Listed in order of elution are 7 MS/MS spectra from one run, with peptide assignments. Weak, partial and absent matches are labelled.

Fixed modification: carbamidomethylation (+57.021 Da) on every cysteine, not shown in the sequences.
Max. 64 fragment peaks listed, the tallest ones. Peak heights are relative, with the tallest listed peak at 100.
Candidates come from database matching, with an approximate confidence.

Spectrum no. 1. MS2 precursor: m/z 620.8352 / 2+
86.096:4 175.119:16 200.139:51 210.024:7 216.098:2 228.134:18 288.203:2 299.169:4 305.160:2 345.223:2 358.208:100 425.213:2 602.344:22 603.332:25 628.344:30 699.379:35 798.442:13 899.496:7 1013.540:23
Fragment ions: 175.119 y1 +R, 345.223 y3 +VA, 628.344 y6 +PAD, 699.379 y7 +A, 798.442 y8 +V, 899.496 y9 +T, 1013.540 y10 +N, 228.134 b2 +NI, 425.213 b4-H2O, 200.139 a2, 216.098 NT internal, 86.096 L/I immonium
Candidate peptides:
1. NINTVAPADVAR (prob. 0.99)
From protein: Lipoprotein (PP_1238, Q88NH1)

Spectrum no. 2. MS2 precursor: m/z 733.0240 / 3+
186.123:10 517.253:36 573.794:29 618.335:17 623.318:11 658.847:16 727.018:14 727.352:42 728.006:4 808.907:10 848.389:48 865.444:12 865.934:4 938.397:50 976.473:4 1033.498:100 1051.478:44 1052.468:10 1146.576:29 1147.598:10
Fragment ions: 618.335 y5, 848.389 y7 +DD, 976.473 y8 +K, 1033.498 y9 +G, 517.253 y9^2+, 1146.576 y10 +I, 573.794 y10^2+, 658.847 y12^2+ +GI, 808.907 y15^2+ +NAD, 865.444 y16^2+ +L, 938.397 b9, 1051.478 b10 +I, 727.018 p-H2O^3+, 727.352 p-NH3^3+, 186.123 GK internal
Candidate peptides:
1. NTDHLNADGIIGKDDTWGVR (prob. 0.90)
From protein: Outer membrane protein H1 (oprH, Q88NM2)

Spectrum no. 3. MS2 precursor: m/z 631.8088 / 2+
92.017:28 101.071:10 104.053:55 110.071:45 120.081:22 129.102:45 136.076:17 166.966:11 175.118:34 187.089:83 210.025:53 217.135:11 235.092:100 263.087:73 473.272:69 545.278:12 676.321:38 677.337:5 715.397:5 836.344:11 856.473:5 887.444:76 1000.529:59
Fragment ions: 473.272 y5, 715.397 y7 +LE, 887.444 y9 +GD, 1000.529 y10 +L, 263.087 b2 +MM, 129.102 y1-H2O, 235.092 a2, 104.053 M immonium
Candidate peptides:
1. MMLGDLEPTAGK (prob. 0.90)
From protein: ATP-binding protein Uup (uup, Q88L06)

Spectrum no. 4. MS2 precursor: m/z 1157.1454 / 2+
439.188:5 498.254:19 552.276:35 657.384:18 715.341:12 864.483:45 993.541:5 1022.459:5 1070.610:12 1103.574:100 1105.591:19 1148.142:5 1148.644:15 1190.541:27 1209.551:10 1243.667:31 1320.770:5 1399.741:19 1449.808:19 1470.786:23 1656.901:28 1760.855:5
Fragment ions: 498.254 y4, 864.483 y8, 993.541 y9 +E, 1243.667 y11 +HI, 1399.741 y13 +GV, 1470.786 y14 +A, 1656.901 y16 +SV, 657.384 b7, 1070.610 b12, 1320.770 b14 +HI, 1449.808 b15 +E, 1148.142 p-H2O^2+, 1148.644 p-NH3^2+
Candidate peptides:
1. AKGTSLVSVAGVHIEPLGVYSTK (prob. 0.90)
From protein: Methionine ABC transporter, periplasmic binding protein (metQ, Q88RL7)

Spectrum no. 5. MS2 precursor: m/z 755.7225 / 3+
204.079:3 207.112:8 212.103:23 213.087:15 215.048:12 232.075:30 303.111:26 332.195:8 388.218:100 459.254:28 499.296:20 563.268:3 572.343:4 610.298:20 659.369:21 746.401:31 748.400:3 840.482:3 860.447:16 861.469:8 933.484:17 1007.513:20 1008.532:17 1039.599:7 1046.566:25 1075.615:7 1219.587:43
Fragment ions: 388.218 y4, 459.254 y5 +A, 572.343 y6 +L, 659.369 y7 +S, 746.401 y8 +S, 860.447 y9 +N, 1007.513 y10 +F, 1219.587 y12 +PD, 610.298 y12^2+, 232.075 b2 +AC, 303.111 b3 +A, 563.268 b5 +FL, 933.484 b8 +LKE, 1046.566 b9 +L, 1008.532 y19-H2O^2+, 204.079 a2, 213.087 PD internal, 332.195 AFL internal
Candidate peptides:
1. ACAFLLKELPDFNSSLAPSGK (prob. 0.99)
From protein: Acetyltransferase component of pyruvate dehydrogenase complex (aceF, Q88QZ6)

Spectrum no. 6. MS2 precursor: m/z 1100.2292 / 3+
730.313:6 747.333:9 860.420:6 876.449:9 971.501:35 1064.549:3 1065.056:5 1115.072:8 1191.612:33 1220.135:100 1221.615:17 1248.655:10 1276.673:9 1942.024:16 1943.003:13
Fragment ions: 876.449 y9, 1191.612 y12 +PFA, 1942.024 y19, 971.501 y19^2+, 1064.549 y20^2+ +W, 1115.072 y21^2+ +T, 1220.135 y23^2+ +PI, 1276.673 y24^2+ +I, 747.333 b7, 860.420 b8 +I, 730.313 b7-NH3, 1065.056 y20^2+ 13C
Candidate peptides:
1. LNATSEMIPITWPGFAQLHPFAPAAQAAGYK (prob. 0.60)

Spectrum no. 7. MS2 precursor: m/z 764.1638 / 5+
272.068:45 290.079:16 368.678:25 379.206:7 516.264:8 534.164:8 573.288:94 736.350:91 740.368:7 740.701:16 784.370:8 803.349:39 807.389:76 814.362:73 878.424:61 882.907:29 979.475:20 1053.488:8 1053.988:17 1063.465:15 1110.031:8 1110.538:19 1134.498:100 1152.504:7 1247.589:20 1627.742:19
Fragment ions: 379.206 y3 +FGR, 516.264 y4 +H, 573.288 y5 +G, 736.350 y6 +Y, 368.678 y6^2+, 807.389 y7 +A, 878.424 y8 +A, 979.475 y9 +T, 1627.742 y14, 814.362 y14^2+, 882.907 y15^2+ +H, 1053.488 y18^2+ +DLL, 1110.031 y19^2+ +L, 740.368 y19^3+, 290.079 b2 +EC, 1152.504 b9, 272.068 b2-H2O, 534.164 b4-H2O, 803.349 b6-H2O, 1063.465 b8-H2O, 1134.498 b9-H2O, 1247.589 b10-H2O, 740.701 y19^3+ 13C, 1053.988 y18^2+ 13C, 1110.538 y19^2+ 13C
Candidate peptides:
1. ECFDLRPYAITTMLDLLHPMYQETAAYGHFGR (prob. 0.90)
From protein: S-adenosylmethionine synthase (metK, Q88D60)

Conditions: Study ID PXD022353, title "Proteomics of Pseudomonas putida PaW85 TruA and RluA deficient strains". Sample: Pseudomonas putida KT2440. The study asks how loss of the tRNA pseudouridine synthases TruA or RluA changes the proteome of Pseudomonas putida, in relation to an elevated mutation frequency. Wild-type, truA deletion and rluA deletion strains were grown in three independent cultures each to mid-log phase and compared by label-free whole-cell proteomics. Conditions of this sample: strain: PaW85 (KT2440 isogenic); material: whole cells; genotype: truA deletion; medium: M9 glucose + casamino acids; time: mid-log phase. Digest: trypsin. MS/MS acquired on LTQ Orbitrap XL.